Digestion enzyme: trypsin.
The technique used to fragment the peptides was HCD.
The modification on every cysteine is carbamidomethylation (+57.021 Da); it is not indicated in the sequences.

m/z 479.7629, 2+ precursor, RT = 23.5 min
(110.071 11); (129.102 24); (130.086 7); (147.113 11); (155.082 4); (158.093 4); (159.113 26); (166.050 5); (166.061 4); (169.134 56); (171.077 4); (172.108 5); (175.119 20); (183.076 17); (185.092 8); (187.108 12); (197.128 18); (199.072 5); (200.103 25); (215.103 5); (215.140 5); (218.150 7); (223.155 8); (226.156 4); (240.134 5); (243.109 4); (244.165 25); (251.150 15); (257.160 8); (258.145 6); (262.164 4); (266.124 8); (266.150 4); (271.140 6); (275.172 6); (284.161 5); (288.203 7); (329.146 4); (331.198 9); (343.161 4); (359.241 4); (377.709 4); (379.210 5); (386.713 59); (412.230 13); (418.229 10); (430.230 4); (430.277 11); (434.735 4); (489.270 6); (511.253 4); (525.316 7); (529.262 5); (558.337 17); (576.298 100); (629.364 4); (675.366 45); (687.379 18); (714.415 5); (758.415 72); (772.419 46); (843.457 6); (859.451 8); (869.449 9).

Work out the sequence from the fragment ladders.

The precursor has m/z 479.7629 and charge 2+, which gives a neutral mass of 957.511 Da.

Take water plus a proton (19.018) as the start and read the y series from the C-terminus:
y1 147.113: +128.095 = K
y2 244.165: +97.052 = P
y3 331.198: +87.033 = S
y4 418.229: +87.031 = S
y5 489.270: +71.041 = A
y6 576.298: +87.028 = S
y7 675.366: +99.068 = V
y8 772.419: +97.053 = P
y9 859.451: +87.032 = S
Gap from the last y ion to MH+: 99.07 = V

The b series goes from the N-terminus, and its starting value is a proton (1.007):
b2 187.108: +186.101 = perhaps S + V (order unknown)
b3 284.161: +97.053 = P

Record: peptide VSPVSASSPK, matched; mass 957.513 Da, calculated.

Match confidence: 0.99
Matched peaks: 129.102 y1-H2O+ | 130.086 y1-NH3+ | 147.113 y1+ | 159.113 a2+ | 169.134 internal PV-CO | 185.092 internal SP | 187.108 b2+ | 197.128 internal PV | 226.156 y2-H2O+ | 240.134 internal VSA-H2O | 244.165 y2+ | 258.145 internal VSA | 266.150 b3-H2O+ | 284.161 b3+ | 331.198 y3+ | 343.161 internal ASSP | 377.709 y8-H2O++ | 386.713 y8++ | 418.229 y4+ | 430.230 y9++ | 489.270 y5+ | 529.262 internal PVSASS | 576.298 y6+ | 675.366 y7+ | 772.419 y8+ | 859.451 y9+